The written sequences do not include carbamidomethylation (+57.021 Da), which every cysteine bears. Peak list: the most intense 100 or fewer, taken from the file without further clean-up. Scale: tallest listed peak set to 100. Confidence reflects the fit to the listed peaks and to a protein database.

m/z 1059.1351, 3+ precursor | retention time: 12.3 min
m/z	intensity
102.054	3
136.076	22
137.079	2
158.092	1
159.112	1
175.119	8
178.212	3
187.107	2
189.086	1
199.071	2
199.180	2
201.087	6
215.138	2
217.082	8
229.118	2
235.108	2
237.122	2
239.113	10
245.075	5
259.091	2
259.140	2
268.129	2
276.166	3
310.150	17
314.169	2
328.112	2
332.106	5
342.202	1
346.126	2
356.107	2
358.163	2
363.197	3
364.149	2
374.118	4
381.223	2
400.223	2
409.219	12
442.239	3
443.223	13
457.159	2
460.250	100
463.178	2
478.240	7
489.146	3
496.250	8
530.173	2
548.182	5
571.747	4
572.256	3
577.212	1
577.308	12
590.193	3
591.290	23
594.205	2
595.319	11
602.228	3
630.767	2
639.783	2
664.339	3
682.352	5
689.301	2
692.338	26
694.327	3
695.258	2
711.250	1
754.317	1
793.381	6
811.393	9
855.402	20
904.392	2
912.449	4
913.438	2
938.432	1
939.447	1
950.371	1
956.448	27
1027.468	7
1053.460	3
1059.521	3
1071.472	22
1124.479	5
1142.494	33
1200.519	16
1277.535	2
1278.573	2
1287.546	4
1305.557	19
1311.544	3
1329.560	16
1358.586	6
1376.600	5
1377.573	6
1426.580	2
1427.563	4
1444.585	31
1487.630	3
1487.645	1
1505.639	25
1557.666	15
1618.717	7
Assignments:
- E immonium, 102.054
- Y immonium, 136.076
- Y immonium isotope, 137.079
- y1-17, 158.092
- internal VS-28, 159.112
- y1, 175.119
- internal VS, 187.107
- internal ST, 189.086
- internal SE-18, 199.071
- internal AE, 201.087
- internal SE, 217.082
- internal ID, 229.118
- internal YA, 235.108
- b2, 239.113
- internal DE, 245.075
- internal EE, 259.091
- y2-17, 259.140
- y2, 276.166
- b3, 310.150
- internal AEI, 314.169
- internal ETD-18, 328.112
- internal TDD, 332.106
- internal IID, 342.202
- internal ETD, 346.126
- internal DEE-18, 356.107
- internal IDE, 358.163
- y3, 363.197
- internal YAE, 364.149
- internal DEE, 374.118
- a4, 381.223
- b4, 409.219
- y4-18, 442.239
- y4-17, 443.223
- y4, 460.250
- b5-18, 478.240
- internal DEED, 489.146
- b5, 496.250
- b11^2+, 571.747
- b6-18, 577.308
- y5, 591.290
- b6, 595.319
- b7-18, 664.339
- b7, 682.352
- y6, 692.338
- b8-18, 793.381
- b8, 811.393
- y7, 855.402
- b9, 912.449
- y8-18, 938.432
- y8, 956.448
- b10, 1027.468
- precursor-17^3+, 1053.460
- y9, 1071.472
- b11-18, 1124.479
- b11, 1142.494
- y10, 1200.519
- b12-18, 1287.546
- b12, 1305.557
- y11-18, 1311.544
- y11, 1329.560
- b24^2+, 1358.586
- b13, 1376.600
- y12-18, 1426.580
- y12-17, 1427.563
- y12, 1444.585
- b14-18, 1487.630
- b14, 1505.639
- y13, 1557.666
- b15, 1618.717
Candidate sequences:
  THAVSVSETDDYAEIIDEEDTYTMPSTR (prob. 99%)
Modified residues: none
Mass error: +0.4 ppm
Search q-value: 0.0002
Measured neutral mass: 3174.383 Da
Order not fixed by the main ion series: T1-H2

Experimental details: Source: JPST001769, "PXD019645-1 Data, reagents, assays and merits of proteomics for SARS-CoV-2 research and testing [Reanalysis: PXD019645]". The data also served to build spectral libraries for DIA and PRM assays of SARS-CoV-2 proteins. enzyme=trypsin. The spectra were recorded on Orbitrap Fusion Lumos.